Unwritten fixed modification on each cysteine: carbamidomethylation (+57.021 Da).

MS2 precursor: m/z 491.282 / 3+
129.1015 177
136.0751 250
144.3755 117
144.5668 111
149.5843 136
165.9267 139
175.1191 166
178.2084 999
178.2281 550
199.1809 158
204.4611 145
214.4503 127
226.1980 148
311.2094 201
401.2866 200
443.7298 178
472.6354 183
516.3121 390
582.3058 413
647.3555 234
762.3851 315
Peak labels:
y1	175.12
y3	401.29
y4	516.31
y5	647.36
y6	762.39
Candidate: QLLLK(+114.04)DMDLLR (prob. 0.99)
PTMs: a diglycine remnant of ubiquitin on K5
Calculated mass: 1470.8228 Da
Matched intensity: 24%
Backbone bonds with an ion: 5 of 10
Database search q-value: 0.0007
From protein: Centriole and centriolar satellite protein OFD1 (OFD1, O75665)
Location: 287-297
Measured neutral mass: 1470.824 Da
Order not fixed by the main ion series: Q1-K5

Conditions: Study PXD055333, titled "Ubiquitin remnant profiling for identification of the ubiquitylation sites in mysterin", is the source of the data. The sample was taken from Homo sapiens. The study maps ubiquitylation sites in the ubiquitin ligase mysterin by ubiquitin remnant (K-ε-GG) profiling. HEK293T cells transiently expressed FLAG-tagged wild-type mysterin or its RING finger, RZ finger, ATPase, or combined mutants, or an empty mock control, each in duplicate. Recorded for this sample: strain: HEK293T; material: cells; genotype: mysterin RING finger mutant (H4014N) overexpression; extract: K-ε-GG ubiquitin remnant peptide enrichment. The peptides result from digestion with trypsin. Instrument used: Orbitrap Fusion Lumos. Fragmentation used: HCD.